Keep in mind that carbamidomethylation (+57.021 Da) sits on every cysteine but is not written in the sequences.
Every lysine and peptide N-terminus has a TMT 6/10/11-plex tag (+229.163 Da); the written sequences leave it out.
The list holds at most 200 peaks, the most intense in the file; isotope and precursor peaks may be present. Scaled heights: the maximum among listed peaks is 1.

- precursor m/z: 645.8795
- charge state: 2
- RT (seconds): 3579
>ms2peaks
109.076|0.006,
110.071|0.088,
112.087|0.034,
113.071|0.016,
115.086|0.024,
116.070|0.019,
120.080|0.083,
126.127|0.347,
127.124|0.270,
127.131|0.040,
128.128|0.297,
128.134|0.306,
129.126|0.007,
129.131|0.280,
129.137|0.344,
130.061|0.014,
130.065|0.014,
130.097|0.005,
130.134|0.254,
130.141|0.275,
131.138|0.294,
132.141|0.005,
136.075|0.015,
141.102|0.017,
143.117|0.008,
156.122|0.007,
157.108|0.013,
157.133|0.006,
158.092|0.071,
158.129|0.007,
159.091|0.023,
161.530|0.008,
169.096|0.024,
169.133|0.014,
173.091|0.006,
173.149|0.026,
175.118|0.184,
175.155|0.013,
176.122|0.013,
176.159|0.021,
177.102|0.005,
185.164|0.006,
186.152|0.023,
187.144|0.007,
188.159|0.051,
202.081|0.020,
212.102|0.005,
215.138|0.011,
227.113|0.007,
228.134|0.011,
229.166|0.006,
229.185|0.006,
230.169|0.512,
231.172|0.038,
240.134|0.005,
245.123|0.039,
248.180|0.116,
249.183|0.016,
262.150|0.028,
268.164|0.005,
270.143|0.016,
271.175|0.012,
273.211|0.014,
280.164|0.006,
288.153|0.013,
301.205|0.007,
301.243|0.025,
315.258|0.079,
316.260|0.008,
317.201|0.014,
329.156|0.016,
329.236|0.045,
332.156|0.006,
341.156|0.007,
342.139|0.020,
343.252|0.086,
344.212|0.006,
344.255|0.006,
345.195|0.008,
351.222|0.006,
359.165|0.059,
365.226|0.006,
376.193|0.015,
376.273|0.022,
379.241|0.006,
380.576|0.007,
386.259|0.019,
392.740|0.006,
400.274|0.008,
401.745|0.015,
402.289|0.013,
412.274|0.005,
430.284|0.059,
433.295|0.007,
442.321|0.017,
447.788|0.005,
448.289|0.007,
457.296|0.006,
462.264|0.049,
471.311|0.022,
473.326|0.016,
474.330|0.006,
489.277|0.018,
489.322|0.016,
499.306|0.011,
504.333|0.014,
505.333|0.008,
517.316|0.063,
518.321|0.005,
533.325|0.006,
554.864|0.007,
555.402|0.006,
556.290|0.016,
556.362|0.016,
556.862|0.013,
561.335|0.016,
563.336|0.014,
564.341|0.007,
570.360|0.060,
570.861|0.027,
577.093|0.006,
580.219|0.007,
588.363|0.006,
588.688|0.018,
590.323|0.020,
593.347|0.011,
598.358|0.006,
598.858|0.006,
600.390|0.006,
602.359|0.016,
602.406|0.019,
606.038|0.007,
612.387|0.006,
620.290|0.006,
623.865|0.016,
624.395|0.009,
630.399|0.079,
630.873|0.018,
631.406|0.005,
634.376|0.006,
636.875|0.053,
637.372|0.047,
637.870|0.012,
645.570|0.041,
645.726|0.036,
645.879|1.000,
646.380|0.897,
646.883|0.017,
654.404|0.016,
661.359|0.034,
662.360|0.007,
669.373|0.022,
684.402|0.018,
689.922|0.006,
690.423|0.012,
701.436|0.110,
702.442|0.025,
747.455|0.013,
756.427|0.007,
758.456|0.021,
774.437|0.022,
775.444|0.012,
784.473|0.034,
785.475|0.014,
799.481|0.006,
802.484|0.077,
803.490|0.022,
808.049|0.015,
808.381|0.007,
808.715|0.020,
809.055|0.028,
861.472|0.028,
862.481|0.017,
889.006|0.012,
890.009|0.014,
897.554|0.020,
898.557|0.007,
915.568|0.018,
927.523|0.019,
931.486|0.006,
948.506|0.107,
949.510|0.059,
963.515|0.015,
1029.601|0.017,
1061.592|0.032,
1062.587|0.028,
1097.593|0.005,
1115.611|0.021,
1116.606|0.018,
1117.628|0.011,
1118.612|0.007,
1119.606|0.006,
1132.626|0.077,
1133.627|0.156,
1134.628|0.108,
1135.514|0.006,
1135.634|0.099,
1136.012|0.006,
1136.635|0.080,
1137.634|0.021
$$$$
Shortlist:
1. VSTLANTLSR [0.50]
2. VSTLATNLSR [0.30]
3. VTSLANTLSR [0.15]
Observed mass: 1289.744 Da
Marked peaks, assuming the first: 175.118 = y1+ | 262.150 = y2+ | 590.323 = y5+ | 661.359 = y6+ | 774.437 = y7+ | 329.236 = b1+ | 517.316 = b3+ | 630.399 = b4+ | 701.436 = b5+ | 1029.601 = b8+ | 157.108 = y1-H2O+ | 158.092 = y1-NH3+ | 245.123 = y2-NH3+ | 756.427 = y7-H2O+ | 499.306 = b3-H2O+ | 612.387 = b4-H2O+ | 301.243 = a1+ | 489.322 = a3+ | 602.406 = a4+ | 636.875 = precursor-H2O++ | 645.879 = precursor++ | 112.087 = immonium R-NH3 | 230.169 = tag ion | 126.127 = reporter ion | 127.124 = reporter ion | 127.131 = reporter ion | 128.128 = reporter ion | 128.134 = reporter ion | 129.126 = reporter ion | 129.131 = reporter ion | 129.137 = reporter ion | 130.134 = reporter ion | 130.141 = reporter ion | 131.138 = reporter ion | 132.141 = reporter ion M+1 | 176.122 = y1+ M+1 | 231.172 = tag ion M+1 | 518.321 = b3+ M+1 | 631.406 = b4+ M+1 | 637.372 = precursor-H2O++ M+1 | 637.870 = precursor-H2O++ M+2 | 646.380 = precursor++ M+1 | 646.883 = precursor++ M+2 | 662.360 = y6+ M+1 | 702.442 = b5+ M+1 | 775.444 = y7+ M+1

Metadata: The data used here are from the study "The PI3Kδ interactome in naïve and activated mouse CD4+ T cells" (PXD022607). The sample comes from Mus musculus. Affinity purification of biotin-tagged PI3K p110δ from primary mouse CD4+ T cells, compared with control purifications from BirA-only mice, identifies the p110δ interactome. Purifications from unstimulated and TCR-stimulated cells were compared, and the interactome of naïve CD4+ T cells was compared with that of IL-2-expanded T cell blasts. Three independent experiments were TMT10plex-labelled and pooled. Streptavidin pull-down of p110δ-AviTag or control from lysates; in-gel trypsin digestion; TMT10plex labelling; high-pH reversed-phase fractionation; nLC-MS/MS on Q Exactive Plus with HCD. Recorded for this sample: material: CD4+ T cell blasts; extract: streptavidin affinity purification; mixed: p110δ-AviTag vs control pull-down, unstimulated vs TCR-stimulated. The protease here was trypsin. Tandem mass spectra were obtained on Q Exactive Plus by means of HCD fragmentation.